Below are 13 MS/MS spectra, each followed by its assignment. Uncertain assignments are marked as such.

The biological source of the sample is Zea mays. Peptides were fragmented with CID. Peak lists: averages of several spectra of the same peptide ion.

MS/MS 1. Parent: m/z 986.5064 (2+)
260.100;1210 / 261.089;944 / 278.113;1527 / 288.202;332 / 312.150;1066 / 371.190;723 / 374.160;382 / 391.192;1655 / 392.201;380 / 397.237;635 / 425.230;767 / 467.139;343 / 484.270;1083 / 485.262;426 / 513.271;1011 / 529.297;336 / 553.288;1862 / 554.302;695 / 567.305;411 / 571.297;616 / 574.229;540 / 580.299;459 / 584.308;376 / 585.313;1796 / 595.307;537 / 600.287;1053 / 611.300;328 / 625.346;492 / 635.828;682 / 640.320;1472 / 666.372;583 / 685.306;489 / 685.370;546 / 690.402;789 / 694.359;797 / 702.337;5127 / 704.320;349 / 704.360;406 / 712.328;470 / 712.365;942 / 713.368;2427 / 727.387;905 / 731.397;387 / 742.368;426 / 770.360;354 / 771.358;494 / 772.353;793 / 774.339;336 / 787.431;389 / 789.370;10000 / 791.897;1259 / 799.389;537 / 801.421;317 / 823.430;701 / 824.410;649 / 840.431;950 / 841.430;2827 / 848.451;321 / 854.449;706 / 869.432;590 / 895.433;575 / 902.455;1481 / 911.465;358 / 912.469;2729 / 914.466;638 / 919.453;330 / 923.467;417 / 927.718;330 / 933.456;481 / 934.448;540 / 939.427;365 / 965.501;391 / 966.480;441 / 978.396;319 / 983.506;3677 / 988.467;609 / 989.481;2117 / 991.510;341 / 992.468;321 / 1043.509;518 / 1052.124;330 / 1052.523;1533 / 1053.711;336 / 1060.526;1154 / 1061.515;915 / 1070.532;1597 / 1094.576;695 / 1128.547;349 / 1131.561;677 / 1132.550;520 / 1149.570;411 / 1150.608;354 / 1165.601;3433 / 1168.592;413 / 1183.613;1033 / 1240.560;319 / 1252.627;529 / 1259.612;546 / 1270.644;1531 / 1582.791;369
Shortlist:
#1 IEQLTQQAASISPDVIQM, near certain, 99%
Elemental formula: C84H142N22O30S
Annotated peaks: y2-H2O (260.100) | y2-NH3 (261.089) | y2 (278.113) | int(PDV) (312.150) | b3 (371.190) | y3 (391.192) | y3 iso1 (392.201) | int(PDVI) (425.230) | b4 (484.270) | int(PDVIQ) (553.288) | b5-H2O (567.305) | b5 (585.313) | y6-NH3 (685.306) | a6 (685.370) | y6 (702.337) | b6 (713.368) | y7-H2O (771.358) | y7-NH3 (772.353) | y7 (789.370) | b7-H2O (823.430) | b7-NH3 (824.410) | b7 (841.430) | b8-NH3 (895.433) | y8 (902.455) | b8 (912.469) | b9-H2O (965.501) | b9-NH3 (966.480) | b9 (983.506) | y9 (989.481) | y10-NH3 (1043.509) | b10-H2O (1052.523) | y10 (1060.526) | y10 iso1 (1061.515) | b10 (1070.532) | y11 (1131.561) | y11 iso1 (1132.550) | b11-H2O (1165.601) | b11 (1183.613) | b12-H2O (1252.627) | y12 (1259.612) | b12 (1270.644)

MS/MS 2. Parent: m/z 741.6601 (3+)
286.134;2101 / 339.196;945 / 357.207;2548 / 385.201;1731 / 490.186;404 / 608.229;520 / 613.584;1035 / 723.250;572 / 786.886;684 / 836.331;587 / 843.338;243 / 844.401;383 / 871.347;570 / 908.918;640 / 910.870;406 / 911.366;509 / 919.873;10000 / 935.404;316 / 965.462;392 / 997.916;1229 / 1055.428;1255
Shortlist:
#1 IDGVPGGYDHNYVLDC[Carbamidomethyl]GDEK, very likely, 90%
Elemental formula: C95H139N25O35S
Annotated peaks: b3 (286.134) | a4 (357.207) | b4 (385.201) | int(PGGYD) (490.186) | y5 (608.229) | y6 (723.250) | y7 (836.331) | y15(2+) (871.347) | y16-H2O(2+) (910.870) | y16-NH3(2+) (911.366) | y16(2+) (919.873) | y8 (935.404) | y18(2+) (997.916) | y19(2+) (1055.428)

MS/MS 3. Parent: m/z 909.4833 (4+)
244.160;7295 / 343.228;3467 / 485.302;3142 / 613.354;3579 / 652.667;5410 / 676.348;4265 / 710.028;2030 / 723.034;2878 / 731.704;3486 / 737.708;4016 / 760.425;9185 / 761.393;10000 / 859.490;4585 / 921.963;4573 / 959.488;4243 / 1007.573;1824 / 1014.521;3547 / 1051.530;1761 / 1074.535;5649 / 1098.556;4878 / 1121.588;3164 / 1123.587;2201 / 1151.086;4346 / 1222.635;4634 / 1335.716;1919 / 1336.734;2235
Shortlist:
#1 KQPGKPQETTINASFTNLATTALTDFVFQAAVPK, very likely, 90%
Elemental formula: C164H260N42O51
Annotated peaks: y2 (244.160) | y3 (343.228) | y5 (485.302) | y6 (613.354) | b18(3+) (652.667) | b19(3+) (676.348) | b20(3+) (710.028) | y7 (760.425) | y8 (859.490) | b17(2+) (921.963) | b30(3+) (1074.535) | y10 (1121.588) | y11 (1222.635) | y12 (1335.716) | y12 iso1 (1336.734)

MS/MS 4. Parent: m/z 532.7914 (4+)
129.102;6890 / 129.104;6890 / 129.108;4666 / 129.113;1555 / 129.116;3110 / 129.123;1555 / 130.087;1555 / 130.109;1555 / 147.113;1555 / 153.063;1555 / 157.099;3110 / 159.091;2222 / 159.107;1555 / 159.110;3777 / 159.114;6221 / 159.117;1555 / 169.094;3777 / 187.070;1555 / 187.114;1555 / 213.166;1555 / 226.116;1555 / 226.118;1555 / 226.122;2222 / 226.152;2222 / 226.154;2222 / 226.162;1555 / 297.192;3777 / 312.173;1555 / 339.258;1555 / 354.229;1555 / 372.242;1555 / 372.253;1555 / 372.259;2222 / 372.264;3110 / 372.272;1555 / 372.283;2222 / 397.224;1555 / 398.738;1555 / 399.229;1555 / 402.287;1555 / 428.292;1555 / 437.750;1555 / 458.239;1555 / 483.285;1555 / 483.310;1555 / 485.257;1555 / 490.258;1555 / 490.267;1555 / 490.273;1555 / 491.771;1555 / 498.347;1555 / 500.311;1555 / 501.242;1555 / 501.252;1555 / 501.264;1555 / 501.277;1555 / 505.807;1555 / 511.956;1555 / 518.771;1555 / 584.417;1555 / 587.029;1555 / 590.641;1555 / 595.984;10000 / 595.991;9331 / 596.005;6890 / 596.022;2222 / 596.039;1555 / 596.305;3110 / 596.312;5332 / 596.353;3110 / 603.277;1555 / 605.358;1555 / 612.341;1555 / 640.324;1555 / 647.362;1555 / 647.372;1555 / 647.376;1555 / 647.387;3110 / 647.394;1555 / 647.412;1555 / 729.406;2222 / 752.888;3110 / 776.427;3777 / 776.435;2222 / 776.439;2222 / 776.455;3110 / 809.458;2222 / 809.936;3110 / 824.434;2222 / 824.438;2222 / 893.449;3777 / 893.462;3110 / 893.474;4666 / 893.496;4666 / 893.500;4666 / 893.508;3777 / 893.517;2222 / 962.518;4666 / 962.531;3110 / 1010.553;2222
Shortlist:
#1 GVSVPALDKDALWEFQPKK, near certain, 99%
Elemental formula: C99H154N24O28
Annotated peaks: a2 (129.102) | y1-NH3 (130.087) | y1 (147.113) | b2 (157.099) | immonium W (159.091) | b3-H2O (226.118) | y3 (372.259) | y4-NH3 (483.285) | b10(2+) (491.771) | y4 (500.311) | int(FQPK) (501.277) | b11-NH3(2+) (518.771) | y15(3+) (595.991) | int(PALDKD) (640.324) | y5 (647.387) | y12(2+) (752.888) | y6 (776.427) | y13(2+) (809.458) | y15(2+) (893.474) | y7 (962.518)

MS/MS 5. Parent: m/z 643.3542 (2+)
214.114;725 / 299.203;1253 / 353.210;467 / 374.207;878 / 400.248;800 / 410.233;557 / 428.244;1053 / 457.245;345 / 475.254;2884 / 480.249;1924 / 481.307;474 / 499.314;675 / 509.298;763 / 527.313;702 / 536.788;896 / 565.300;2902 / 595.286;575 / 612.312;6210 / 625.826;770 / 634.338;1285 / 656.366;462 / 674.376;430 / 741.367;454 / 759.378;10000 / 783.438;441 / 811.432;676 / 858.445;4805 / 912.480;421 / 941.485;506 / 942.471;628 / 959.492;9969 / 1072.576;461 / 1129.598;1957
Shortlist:
#1 GVGITVFHTAGAR, near certain, 99%
Elemental formula: C57H92N18O16
Annotated peaks: b3 (214.114) | y4 (374.207) | a5 (400.248) | b5-H2O (410.233) | b5 (428.244) | y5-H2O (457.245) | y5 (475.254) | y9(2+) (480.249) | a6 (499.314) | b6-H2O (509.298) | b6 (527.313) | y10(2+) (536.788) | y11(2+) (565.300) | y6-NH3 (595.286) | y6 (612.312) | precursor-H2O(2+) (634.338) | b7-H2O (656.366) | b7 (674.376) | y7-H2O (741.367) | y7 (759.378) | a8 (783.438) | b8 (811.432) | y8 (858.445) | b9 (912.480) | y9-H2O (941.485) | y9-NH3 (942.471) | y9 (959.492) | y10 (1072.576) | y11 (1129.598)

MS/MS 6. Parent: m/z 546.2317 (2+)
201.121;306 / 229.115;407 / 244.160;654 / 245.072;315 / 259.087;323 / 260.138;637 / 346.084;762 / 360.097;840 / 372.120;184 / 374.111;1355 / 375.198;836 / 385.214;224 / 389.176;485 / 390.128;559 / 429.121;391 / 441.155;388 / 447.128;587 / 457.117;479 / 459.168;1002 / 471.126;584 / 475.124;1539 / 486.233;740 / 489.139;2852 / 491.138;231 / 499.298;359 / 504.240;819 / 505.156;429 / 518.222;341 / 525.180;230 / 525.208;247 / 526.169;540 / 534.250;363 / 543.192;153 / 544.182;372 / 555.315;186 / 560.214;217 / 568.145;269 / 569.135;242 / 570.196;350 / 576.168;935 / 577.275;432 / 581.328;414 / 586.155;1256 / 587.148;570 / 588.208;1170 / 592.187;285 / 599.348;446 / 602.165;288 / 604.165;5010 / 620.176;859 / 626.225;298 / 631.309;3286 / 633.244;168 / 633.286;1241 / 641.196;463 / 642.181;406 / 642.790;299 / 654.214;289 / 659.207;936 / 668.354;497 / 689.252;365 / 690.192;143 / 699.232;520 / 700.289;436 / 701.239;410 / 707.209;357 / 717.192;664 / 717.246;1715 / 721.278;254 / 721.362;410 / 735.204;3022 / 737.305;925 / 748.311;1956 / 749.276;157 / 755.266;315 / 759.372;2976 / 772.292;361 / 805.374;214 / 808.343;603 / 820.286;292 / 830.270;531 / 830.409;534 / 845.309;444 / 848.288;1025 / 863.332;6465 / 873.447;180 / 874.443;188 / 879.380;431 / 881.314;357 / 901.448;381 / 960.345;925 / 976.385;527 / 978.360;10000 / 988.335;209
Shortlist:
#1 IDDDEEMKP, near certain, 99%
Elemental formula: C44H70N10O20S
Annotated peaks: a2 (201.121) | b2 (229.115) | y2 (244.160) | int(DE) (245.072) | int(EE) (259.087) | int(MK) (260.138) | int(DDD) (346.084) | int(DDE) (360.097) | int(EEM-H2O) (372.120) | int(DEE) (374.111) | y3 (375.198) | int(EMK) (389.176) | int(EEM) (390.128) | b4-H2O (441.155) | b4 (459.168) | int(DDDE) (475.124) | y4-H2O (486.233) | int(DDEE) (489.139) | y4 (504.240) | int(DEEM) (505.156) | int(EEMK) (518.222) | a5 (560.214) | b5-H2O (570.196) | b5 (588.208) | y5 (633.286) | a6 (689.252) | b6-H2O (699.232) | b6 (717.246) | y6 (748.311) | a7 (820.286) | b7-H2O (830.270) | y7-H2O (845.309) | b7 (848.288) | y7 (863.332) | y8-H2O (960.345) | b8 (976.385) | y8 (978.360)

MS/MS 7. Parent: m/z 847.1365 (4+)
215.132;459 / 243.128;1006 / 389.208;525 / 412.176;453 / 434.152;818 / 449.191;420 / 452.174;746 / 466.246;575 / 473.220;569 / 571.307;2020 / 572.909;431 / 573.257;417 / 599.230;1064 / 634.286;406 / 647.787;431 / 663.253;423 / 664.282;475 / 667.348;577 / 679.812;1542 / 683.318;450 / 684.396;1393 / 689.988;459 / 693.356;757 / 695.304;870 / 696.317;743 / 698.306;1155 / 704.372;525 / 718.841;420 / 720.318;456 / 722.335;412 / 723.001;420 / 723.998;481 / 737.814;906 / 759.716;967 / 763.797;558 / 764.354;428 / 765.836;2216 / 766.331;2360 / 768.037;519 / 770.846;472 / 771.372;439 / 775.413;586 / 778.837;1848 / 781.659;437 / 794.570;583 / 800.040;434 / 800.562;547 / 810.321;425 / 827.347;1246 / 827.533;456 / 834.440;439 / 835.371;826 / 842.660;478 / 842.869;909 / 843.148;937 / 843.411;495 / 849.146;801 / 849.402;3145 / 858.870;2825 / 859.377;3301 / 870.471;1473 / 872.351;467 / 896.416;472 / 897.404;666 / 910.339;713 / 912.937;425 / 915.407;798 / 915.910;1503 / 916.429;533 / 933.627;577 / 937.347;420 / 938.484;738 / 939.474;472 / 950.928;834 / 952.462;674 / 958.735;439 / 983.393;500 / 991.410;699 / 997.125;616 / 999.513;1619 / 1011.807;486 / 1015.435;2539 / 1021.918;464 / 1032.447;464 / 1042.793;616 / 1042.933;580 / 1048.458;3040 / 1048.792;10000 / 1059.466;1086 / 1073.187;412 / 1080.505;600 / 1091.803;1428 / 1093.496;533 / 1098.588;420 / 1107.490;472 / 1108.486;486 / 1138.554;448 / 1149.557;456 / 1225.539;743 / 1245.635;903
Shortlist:
#1 LEVGDDAVHGEEAYALWGDGELYDVTDHGPR, very likely, 90%
Elemental formula: C148H213N39O53
Annotated peaks: a2 (215.132) | b2 (243.128) | y4 (466.246) | y15(3+) (572.909) | y17(3+) (634.286) | y12(2+) (679.812) | y7-NH3 (764.354) | y14(2+) (765.836) | y14(2+) iso1 (766.331) | b15(2+) (778.837) | b16(2+) (835.371) | precursor-NH3(4+) (842.869) | y15(2+) (858.870) | y15(2+) iso1 (859.377) | y8 (896.416) | y16(2+) (915.407) | y16(2+) iso1 (915.910) | y17(2+) (950.928) | y28(3+) (1015.435) | y18(2+) (1032.447) | b20(2+) (1042.933) | y29(3+) (1048.458) | y29(3+) iso1 (1048.792) | y9 (1059.466) | b21(2+) (1107.490) | y22(2+) (1225.539)

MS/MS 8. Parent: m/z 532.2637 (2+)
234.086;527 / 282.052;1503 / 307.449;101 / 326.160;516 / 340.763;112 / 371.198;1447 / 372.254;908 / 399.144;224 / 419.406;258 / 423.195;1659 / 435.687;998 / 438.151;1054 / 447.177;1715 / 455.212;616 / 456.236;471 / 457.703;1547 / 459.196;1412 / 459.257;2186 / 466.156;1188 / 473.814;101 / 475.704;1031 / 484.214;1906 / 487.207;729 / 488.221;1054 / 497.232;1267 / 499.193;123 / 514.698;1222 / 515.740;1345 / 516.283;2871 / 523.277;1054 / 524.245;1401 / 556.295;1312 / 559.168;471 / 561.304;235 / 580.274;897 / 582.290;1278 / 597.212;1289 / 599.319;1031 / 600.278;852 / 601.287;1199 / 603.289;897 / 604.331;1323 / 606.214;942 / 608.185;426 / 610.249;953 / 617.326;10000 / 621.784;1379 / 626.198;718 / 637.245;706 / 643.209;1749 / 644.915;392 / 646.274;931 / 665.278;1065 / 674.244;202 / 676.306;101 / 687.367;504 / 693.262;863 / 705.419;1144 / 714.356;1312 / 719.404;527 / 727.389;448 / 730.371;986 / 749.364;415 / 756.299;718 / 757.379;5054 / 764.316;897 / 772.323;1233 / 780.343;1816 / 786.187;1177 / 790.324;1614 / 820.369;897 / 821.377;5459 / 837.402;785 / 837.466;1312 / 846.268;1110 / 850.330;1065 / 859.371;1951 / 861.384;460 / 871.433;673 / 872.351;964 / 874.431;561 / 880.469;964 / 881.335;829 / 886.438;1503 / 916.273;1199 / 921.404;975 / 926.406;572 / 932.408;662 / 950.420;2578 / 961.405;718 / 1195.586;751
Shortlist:
#1 LEGM[Oxidation]TGANVR, near certain, 99%
Elemental formula: C42H74N14O16S
Annotated peaks: y3-NH3 (371.198) | b4 (447.177) | y4 (459.257) | y9(2+) (475.704) | y5 (516.283) | y6-H2O (599.319) | y6 (617.326) | y8-CH4SO (757.379) | b8-H2O (772.323) | b8 (790.324) | y8 (821.377) | b9-NH3 (872.351) | y9-H2O (932.408) | y9 (950.420)

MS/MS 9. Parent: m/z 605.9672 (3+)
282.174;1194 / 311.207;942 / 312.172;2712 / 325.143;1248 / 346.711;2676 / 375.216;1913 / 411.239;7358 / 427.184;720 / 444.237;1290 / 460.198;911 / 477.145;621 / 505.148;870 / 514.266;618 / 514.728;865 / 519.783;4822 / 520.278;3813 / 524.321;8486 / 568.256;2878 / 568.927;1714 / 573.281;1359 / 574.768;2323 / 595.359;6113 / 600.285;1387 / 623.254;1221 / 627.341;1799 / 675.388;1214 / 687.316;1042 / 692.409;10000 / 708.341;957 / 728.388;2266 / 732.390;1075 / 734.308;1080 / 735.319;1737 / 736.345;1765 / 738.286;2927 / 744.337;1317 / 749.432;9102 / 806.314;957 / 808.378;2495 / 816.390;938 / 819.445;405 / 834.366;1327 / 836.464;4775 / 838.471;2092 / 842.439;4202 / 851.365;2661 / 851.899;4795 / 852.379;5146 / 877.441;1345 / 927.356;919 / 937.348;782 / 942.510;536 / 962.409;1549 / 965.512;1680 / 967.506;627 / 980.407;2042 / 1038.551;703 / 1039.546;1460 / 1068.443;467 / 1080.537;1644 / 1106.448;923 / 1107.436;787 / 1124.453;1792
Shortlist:
#1 ISKDEYDESGPAIVHR, near certain, 99%
Elemental formula: C78H122N22O28
Annotated peaks: int(PAI) (282.174) | b3-H2O (311.207) | y2 (312.172) | y6(2+) (346.711) | y7(2+) (375.216) | y3 (411.239) | b4 (444.237) | int(SKDE) (460.198) | y4 (524.321) | y15(3+) (568.256) | b5 (573.281) | y5 (595.359) | precursor-NH3(3+) (600.285) | y6-NH3 (675.388) | y6 (692.409) | a6 (708.341) | y7-NH3 (732.390) | y13-H2O(2+) (735.319) | b6 (736.345) | y13(2+) (744.337) | y7 (749.432) | y14(2+) (808.378) | y8-NH3 (819.445) | y8 (836.464) | b7 (851.365) | y15(2+) (851.899) | b8-H2O (962.409) | y9 (965.512) | b8 (980.407) | y10 (1080.537) | b10-H2O (1106.448) | b10-NH3 (1107.436) | b10 (1124.453)

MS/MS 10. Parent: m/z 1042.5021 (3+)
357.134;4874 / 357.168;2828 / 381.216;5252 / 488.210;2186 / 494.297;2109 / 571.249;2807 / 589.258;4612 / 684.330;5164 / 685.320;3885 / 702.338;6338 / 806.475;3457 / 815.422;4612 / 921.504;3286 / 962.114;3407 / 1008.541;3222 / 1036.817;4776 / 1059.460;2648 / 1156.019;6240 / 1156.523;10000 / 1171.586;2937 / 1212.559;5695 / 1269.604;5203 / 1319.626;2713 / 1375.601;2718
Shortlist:
#1 IENMTILGEDVHVC[Carbamidomethyl]DEVYSN[Deamidated]GGVVLPHK, very likely, 90%
Elemental formula: C135H213N35O46S2
Annotated peaks: b3 (357.168) | y3 (381.216) | b4 (488.210) | y4 (494.297) | b5-H2O (571.249) | b5 (589.258) | b6-H2O (684.330) | b6-NH3 (685.320) | b6 (702.338) | y8 (806.475) | b7 (815.422) | y9 (921.504) | y10 (1008.541) | precursor-NH3(3+) (1036.817) | b18(2+) (1059.460) | y21(2+) (1156.019) | y21(2+) iso1 (1156.523) | y11 (1171.586) | y22(2+) (1212.559) | y24(2+) (1319.626)

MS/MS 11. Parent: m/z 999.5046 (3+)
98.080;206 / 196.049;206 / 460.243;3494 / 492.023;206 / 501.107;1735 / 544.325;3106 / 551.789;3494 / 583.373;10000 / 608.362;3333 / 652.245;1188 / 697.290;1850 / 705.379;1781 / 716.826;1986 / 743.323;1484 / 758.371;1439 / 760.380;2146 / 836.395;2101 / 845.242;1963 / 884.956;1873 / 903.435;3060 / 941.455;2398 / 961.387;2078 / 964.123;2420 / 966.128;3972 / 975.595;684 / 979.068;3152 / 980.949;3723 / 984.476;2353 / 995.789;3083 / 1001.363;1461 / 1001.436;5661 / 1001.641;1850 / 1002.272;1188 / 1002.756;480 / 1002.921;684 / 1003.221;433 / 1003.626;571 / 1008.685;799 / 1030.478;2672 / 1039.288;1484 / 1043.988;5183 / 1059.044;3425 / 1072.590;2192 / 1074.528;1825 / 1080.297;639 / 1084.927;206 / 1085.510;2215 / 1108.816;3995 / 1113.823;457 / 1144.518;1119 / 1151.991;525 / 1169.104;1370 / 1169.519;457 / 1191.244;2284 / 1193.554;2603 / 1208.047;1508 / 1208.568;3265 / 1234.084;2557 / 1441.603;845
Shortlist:
#1 KIDLLPEC[Carbamidomethyl]QTLVDELSASHSTDLQQR, toss-up, 60%
#2 another sequence or form, toss-up, 40%
Annotated peaks: y4 (544.325) | b5 (583.373) | y6 (760.380) | y17-H2O(2+) (941.455) | y8 (984.476) | y19-H2O(2+) (1085.510)

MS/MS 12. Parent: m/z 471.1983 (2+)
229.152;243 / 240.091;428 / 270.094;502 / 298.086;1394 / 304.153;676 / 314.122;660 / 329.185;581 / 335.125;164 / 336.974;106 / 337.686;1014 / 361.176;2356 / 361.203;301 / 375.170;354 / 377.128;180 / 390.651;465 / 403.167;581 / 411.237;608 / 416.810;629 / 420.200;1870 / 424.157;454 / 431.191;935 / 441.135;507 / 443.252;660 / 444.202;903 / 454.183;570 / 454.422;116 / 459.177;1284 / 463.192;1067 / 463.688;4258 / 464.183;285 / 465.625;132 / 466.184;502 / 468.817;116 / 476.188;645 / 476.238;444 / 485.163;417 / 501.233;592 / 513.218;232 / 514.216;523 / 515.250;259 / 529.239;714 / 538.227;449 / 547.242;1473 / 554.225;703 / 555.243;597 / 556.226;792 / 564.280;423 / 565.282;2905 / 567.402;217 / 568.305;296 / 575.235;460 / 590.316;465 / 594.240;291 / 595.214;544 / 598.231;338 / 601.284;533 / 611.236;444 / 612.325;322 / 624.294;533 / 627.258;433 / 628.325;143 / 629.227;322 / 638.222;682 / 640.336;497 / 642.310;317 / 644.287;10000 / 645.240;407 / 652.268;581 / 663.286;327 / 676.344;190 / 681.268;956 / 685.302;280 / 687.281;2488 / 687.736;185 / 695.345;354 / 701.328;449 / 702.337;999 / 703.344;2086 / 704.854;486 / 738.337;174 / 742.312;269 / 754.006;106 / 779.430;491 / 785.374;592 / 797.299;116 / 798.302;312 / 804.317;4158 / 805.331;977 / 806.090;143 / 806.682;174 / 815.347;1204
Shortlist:
#1 HC[Carbamidomethyl]PADGER, near certain, 99%
Elemental formula: C36H56N14O14S
Annotated peaks: a2 (270.094) | b2 (298.086) | y2 (304.153) | y3 (361.176) | b3-H2O (377.128) | y4-NH3 (459.177) | b4 (466.184) | y4 (476.188) | y5-H2O (529.239) | y5 (547.242) | y6-NH3 (627.258) | b6 (638.222) | y6 (644.287) | y7 (804.317) | y7 iso1 (805.331)

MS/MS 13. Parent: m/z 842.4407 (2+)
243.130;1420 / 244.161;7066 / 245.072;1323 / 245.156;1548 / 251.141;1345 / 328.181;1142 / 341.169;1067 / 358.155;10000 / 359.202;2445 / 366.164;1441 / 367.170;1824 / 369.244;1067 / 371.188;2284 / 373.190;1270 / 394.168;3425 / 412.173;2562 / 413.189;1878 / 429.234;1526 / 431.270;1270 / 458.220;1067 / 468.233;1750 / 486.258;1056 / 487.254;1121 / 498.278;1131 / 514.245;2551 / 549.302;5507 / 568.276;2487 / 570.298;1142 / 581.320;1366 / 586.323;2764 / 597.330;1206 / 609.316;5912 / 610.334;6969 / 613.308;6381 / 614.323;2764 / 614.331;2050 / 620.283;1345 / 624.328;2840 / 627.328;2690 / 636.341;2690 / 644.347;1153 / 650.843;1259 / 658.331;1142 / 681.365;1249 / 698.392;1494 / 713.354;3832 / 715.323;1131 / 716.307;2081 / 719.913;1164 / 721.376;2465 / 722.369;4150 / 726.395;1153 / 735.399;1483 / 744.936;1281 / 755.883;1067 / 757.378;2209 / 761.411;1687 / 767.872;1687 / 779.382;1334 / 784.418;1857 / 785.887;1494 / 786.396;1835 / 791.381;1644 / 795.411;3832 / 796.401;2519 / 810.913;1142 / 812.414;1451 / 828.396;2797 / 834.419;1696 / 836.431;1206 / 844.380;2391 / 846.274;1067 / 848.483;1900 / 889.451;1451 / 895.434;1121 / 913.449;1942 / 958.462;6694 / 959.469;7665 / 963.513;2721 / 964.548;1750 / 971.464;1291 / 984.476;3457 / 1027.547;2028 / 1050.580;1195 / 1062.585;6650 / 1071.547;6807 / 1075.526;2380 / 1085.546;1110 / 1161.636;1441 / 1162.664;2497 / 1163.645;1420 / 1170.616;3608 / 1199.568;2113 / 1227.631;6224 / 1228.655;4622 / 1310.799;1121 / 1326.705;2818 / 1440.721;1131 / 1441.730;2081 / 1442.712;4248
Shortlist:
#1 LEDVGVLYWHLDPK, near certain, 99%
Elemental formula: C80H118N18O22
Annotated peaks: b2 (243.130) | y2 (244.161) | b3 (358.155) | int(VGVL) (369.244) | int(DVGV) (371.188) | b5 (514.245) | y5 (609.316) | b6 (613.308) | y10(2+) (614.331) | a7 (698.392) | y12(2+) (721.376) | b7 (726.395) | y13(2+) (785.887) | y13(2+) iso1 (786.396) | y6 (795.411) | y6 iso1 (796.401) | b8 (889.451) | y7 (958.462) | y7 iso1 (959.469) | y8 (1071.547) | b9 (1075.526) | y9 (1170.616) | y10 (1227.631) | y10 iso1 (1228.655) | y11 (1326.705) | b12 (1440.721) | y12 (1441.730)